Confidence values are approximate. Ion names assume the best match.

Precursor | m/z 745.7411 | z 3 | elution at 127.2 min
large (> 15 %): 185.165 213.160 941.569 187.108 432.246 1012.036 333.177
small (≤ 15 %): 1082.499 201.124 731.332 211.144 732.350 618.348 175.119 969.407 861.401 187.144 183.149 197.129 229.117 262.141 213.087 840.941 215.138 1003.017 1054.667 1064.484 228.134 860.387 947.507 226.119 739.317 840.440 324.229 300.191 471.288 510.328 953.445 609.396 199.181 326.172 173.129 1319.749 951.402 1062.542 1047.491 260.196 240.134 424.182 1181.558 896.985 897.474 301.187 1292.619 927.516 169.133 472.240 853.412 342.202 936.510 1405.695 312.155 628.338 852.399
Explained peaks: 262.141 -> y2 +DK; 333.177 -> y3 +A; 432.246 -> y4 +V; 618.348 -> y5 +K(+58.01); 941.569 -> y8 +PLI; 471.288 -> y8^2+; 1054.667 -> y9 +I; 1319.749 -> y11 +HQ; 840.440 -> y14^2+ +C(+57.02)AE; 896.985 -> y15^2+ +L; 947.507 -> y16^2+ +T; 1012.036 -> y17^2+ +E; 213.160 -> b2 +LV; 342.202 -> b3 +E; 1181.558 -> b10; 1003.017 -> y17-H2O^2+; 185.165 -> a2; 183.149 -> int(IP-CO); 187.144 -> int(TL-CO); 197.129 -> int(TL-H2O); 201.124 -> int(VE-CO); 211.144 -> int(IP); 215.138 -> int(TL); 229.117 -> int(VE); 300.191 -> int(IK(+58.01)); 324.229 -> int(IPL); 472.240 -> int(K(+58.01)VAD); 510.328 -> int(PLIK(+58.01)); 609.396 -> int(PLIK(+58.01)V); 840.941 -> y14^2+ 13C
What it could be: {"LVETLC(+57.02)AEHQIPLIK(+58.01)VADK": 0.75}
Observed mass: 2234.201 Da

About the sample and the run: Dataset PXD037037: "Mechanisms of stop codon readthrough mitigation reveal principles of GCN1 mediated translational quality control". Species listed for the study: Caenorhabditis elegans and Homo sapiens. Proteins were subjected to digestion with trypsin. Recorded with HCD fragmentation (instrument: Q Exactive HF).